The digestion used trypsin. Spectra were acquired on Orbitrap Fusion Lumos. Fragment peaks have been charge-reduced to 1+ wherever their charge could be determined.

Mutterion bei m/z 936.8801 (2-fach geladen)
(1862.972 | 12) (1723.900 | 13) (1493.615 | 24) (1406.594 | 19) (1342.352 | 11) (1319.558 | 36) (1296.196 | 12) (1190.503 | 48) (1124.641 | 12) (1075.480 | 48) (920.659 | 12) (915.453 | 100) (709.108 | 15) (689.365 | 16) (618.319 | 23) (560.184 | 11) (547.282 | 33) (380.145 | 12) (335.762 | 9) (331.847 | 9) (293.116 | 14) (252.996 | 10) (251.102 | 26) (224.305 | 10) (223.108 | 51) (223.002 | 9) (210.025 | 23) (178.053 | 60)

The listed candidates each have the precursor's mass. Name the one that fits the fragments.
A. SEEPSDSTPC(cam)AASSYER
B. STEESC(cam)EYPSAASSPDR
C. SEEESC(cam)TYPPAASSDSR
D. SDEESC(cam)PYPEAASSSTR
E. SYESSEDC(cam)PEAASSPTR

SYESSEDC(cam)PEAASSPTR, choice E.

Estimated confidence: 99%
Peak annotations:
m/z 223.108: a2
m/z 251.102: b2
m/z 380.145: b3
m/z 547.282: y5
m/z 618.319: y6
m/z 689.365: y7
m/z 915.453: y9
m/z 1075.480: y10
m/z 1190.503: y11
m/z 1319.558: y12
m/z 1406.594: y13
m/z 1493.615: y14